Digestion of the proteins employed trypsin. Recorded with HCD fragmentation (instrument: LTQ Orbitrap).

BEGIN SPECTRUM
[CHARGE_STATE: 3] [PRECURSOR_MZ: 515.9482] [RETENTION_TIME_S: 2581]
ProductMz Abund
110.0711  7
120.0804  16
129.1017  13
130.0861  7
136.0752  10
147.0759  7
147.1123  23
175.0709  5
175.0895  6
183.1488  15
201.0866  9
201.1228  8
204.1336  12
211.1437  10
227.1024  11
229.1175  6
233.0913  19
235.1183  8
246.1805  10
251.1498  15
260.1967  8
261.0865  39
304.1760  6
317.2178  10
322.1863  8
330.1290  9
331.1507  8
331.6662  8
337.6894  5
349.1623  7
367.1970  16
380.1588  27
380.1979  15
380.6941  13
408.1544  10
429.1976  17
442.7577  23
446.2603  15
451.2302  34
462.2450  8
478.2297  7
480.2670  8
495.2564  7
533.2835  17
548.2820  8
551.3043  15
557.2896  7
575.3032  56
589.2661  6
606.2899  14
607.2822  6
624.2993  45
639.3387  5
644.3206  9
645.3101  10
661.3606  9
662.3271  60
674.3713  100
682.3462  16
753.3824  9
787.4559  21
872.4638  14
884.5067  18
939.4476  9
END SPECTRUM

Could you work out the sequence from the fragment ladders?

Converting the precursor at m/z 515.9482 (3+) to neutral mass gives 1544.823 Da.

y series read C-terminus first; origin at water plus a proton (19.018):
y1 147.1123: +128.0945 = K
y2 246.1805: +99.0682 = V
y3 317.2178: +71.0373 = A
y4 446.2603: +129.0425 = E
y5 575.3032: +129.0429 = E
y6 674.3713: +99.0681 = V
y7 787.4559: +113.0846 = L/I
y8 884.5067: +97.0508 = P
The whole peptide (MH+) lies 661.32 above the last y ion, matching unidentified residues

b ladder, starting at 1.007 for a proton, read from the N-terminus:
b? 349.1623: +348.1550 = unidentified residues
b? 462.2450: +113.0827 = L/I
b? 533.2835: +71.0385 = A
b? 662.3271: +129.0436 = E
b? 872.4638: +210.1367 = a mass that would fit L/I + P

Reading, N- to C-terminus: [348.1550 Da]LAEPLVEEAVK (unresolved stretches are given as masses). Mass does not tell L from I, so L stands for either.

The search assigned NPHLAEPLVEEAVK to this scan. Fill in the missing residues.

348.1550 Da is NPH, whose residues add up to 348.155.
Whole peptide: calculated 1544.820 Da, measured 1544.823.

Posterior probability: 99%
Marked peaks: 147.1123 is y(1); 246.1805 is y(2); 317.2178 is y(3); 446.2603 is y(4); 575.3032 is y(5); 674.3713 is y(6); 337.6894 is y(6) 2+; 787.4559 is y(7); 884.5067 is y(8); 442.7577 is y(8) 2+; 349.1623 is b(3); 462.2450 is b(4); 533.2835 is b(5); 662.3271 is b(6); 331.6662 is b(6) 2+; 872.4638 is b(8); 129.1017 is y(1)-H2O; 130.0861 is y(1)-NH3; 557.2896 is y(5)-H2O; 331.1507 is b(3)-H2O; 644.3206 is b(6)-H2O; 183.1488 is PL-CO internal; 201.0866 is AE internal; 201.1228 is VE-CO internal; 211.1437 is PL internal; 227.1024 is EP internal; 229.1175 is VE internal; 235.1183 is PH internal; 251.1498 is HL internal; 322.1863 is HLA internal; 330.1290 is EEA internal; 429.1976 is VEEA internal; 451.2302 is HLAE internal; 548.2820 is PHLAE internal; 639.3387 is PLVEEA internal; 110.0711 is imm. H